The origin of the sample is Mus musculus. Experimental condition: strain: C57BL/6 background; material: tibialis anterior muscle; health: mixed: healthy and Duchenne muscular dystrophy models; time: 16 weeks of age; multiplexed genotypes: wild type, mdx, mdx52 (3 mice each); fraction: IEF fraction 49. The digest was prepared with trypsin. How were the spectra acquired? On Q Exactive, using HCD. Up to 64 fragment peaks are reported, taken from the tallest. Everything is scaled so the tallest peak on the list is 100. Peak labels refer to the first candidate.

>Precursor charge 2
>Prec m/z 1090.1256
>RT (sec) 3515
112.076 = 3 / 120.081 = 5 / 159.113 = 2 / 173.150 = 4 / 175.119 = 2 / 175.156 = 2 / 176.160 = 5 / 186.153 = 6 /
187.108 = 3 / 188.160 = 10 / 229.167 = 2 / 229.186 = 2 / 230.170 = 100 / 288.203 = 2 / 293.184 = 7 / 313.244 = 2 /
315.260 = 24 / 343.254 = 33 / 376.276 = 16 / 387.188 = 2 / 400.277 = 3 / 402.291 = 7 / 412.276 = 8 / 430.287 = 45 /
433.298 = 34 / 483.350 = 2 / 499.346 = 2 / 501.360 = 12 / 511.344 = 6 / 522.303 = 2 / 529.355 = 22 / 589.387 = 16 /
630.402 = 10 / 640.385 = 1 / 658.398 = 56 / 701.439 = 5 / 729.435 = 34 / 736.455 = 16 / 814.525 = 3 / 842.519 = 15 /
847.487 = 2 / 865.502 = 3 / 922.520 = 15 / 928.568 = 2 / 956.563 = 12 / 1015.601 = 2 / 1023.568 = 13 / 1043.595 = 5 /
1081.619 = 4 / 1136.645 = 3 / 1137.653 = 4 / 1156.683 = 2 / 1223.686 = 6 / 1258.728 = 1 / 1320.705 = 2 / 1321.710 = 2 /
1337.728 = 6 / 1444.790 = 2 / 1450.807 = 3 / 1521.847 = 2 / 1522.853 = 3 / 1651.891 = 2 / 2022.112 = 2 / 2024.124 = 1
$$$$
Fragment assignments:
  175.119 y(1)
  230.170 whole tag
  288.203 y(2)
  315.260 a(1)
  343.254 b(1)
  402.291 a(2)
  412.276 b(2)-H2O
  430.287 b(2)
  501.360 a(3)
  511.344 b(3)-H2O
  529.355 b(3)
  630.402 a(4)
  640.385 b(4)-H2O
  658.398 b(4)
  928.568 y(8)
  1023.568 b(7)
  1081.619 parent-NH3^2
  1156.683 y(9)
  1521.847 y(12)
  1522.853 y(12)+i
Candidates, best first:
1. [TMT6plex]-LSVEIHDK[Succinyl]LQRAATIR, 0.75